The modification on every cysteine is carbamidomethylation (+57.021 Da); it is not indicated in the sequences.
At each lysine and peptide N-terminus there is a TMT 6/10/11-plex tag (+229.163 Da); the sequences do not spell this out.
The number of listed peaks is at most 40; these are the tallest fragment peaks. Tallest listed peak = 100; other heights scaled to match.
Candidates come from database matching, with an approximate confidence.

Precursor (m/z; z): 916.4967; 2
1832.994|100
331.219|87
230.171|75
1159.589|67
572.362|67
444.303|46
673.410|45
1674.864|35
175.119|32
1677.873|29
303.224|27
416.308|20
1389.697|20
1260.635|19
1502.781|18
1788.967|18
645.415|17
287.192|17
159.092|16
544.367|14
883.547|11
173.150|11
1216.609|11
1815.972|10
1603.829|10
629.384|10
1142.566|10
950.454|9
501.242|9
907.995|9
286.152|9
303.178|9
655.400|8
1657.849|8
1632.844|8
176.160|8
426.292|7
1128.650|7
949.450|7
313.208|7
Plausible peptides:
* TIQTPIGSTWNTQR, probability 99%
Molecular formula: C77[13C]4H131N22[15N]O25; Precursor mass error: -0.1 ppm; Bonds covered: 8 of 13; Precursor neutral mass: 1830.979 Da; Order not shown by the fragments: P5-I6, G7-T9, W10-T12
Peak assignments:
1832.994|100 = ?
331.219|87 = b1
230.171|75 = tag ion
1159.589|67 = y10
572.362|67 = b3
444.303|46 = b2
673.410|45 = b4
1674.864|35 = ?
175.119|32 = y1
1677.873|29 = ?
303.224|27 = a1
416.308|20 = a2
1389.697|20 = ?
1260.635|19 = y11
1502.781|18 = ?
1788.967|18 = ?
645.415|17 = a4
287.192|17 = ?
159.092|16 = W immonium
544.367|14 = a3
883.547|11 = b6
173.150|11 = ?
1216.609|11 = ?
1815.972|10 = ?
1603.829|10 = ?
629.384|10 = ?
1142.566|10 = y10-17
950.454|9 = ?
501.242|9 = y4-17
907.995|9 = ?
286.152|9 = y2-17
303.178|9 = y2
655.400|8 = b4-18
1657.849|8 = ?
1632.844|8 = ?
176.160|8 = ?
426.292|7 = b2-18
1128.650|7 = b9
949.450|7 = y8
313.208|7 = ?

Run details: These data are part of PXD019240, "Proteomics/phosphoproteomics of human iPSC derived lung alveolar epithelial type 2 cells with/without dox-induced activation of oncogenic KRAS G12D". Taxonomy: Homo sapiens. The sample: strain: iPSC line with NKX2-1 GFP and SFTPC tdTomato reporters; material: iPSC-derived alveolar epithelial type 2 cells; genotype: doxycycline-inducible KRAS G12D in AAVS1; extract: whole proteome; tmt mix: doxycycline vs vehicle. Protein cleavage by trypsin. The peptides were measured on Q Exactive HF-X. Charge deconvolution was applied to those fragments whose charge was readable.